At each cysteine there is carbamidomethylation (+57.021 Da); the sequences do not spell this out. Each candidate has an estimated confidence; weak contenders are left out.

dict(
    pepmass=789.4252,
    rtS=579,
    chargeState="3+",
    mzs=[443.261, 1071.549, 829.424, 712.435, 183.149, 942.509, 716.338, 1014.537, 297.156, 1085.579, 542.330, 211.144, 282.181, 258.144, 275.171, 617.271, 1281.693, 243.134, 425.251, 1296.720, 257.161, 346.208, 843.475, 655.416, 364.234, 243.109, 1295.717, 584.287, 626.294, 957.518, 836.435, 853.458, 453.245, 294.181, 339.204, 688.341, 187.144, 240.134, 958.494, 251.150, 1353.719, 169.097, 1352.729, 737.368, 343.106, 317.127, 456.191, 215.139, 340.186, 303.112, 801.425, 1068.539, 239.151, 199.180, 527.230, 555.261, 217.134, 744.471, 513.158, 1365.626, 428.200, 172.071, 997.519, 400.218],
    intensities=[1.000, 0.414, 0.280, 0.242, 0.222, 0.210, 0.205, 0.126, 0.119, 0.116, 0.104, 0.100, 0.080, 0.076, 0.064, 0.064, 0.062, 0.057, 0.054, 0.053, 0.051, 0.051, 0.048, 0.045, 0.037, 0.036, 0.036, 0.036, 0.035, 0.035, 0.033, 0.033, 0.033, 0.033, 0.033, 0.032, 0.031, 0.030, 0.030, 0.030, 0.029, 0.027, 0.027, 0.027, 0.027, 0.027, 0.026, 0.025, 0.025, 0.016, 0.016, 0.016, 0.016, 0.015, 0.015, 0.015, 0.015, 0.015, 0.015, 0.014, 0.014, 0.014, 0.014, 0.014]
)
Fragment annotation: y2 at 275.17 | y3 at 346.21 | y4 at 443.26 | y5 at 542.33 | y6 at 655.42 | y7 at 712.44 | y8 at 843.48 | y9 at 957.52 | y10 at 1014.54 | y11 at 1085.58 | y13 at 1295.72 | b4 at 400.22 | b6 at 617.27 | b7 at 716.34 | b8 at 829.42 | b9 at 942.51 | b10 at 1071.55 | b12 at 1281.69 | b13 at 1352.73 | y2-H2O at 257.16 | y2-NH3 at 258.14 | y4-H2O at 425.25 | y10-NH3 at 997.52 | b2-NH3 at 169.10 | a7 at 688.34 | a8 at 801.43 | internal GN at 172.07 | internal PI-CO at 183.15 | internal PI at 211.14 | internal IE-CO at 215.14 | internal AGN at 243.11 | internal IE at 243.13 | internal PIA at 282.18 | internal PAQ at 297.16 | internal GNM at 303.11 | internal VGC at 317.13 | internal PIAG at 339.20 | internal IEP at 340.19 | internal PIAGN at 453.25 | internal PIAGNM at 584.29 | y13 M+1 at 1296.72
Peptide: KGDVGCVIIEPIAGNMGLVPAQK
Probability correct: 99%
Other candidates: none
Mods: only the fixed ones | Precursor error: +1.7 ppm | Cleavages seen: 16 of 22 | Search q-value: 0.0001 | Protein match: Glutamate-1-semialdehyde 2,1-aminomutase (hemL, Q9ZMD0) | Organism: Helicobacter pylori | Measured neutral mass: 2365.254 Da

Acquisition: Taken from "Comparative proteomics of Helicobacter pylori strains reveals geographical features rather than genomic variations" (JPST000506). The proteins had been digested by trypsin.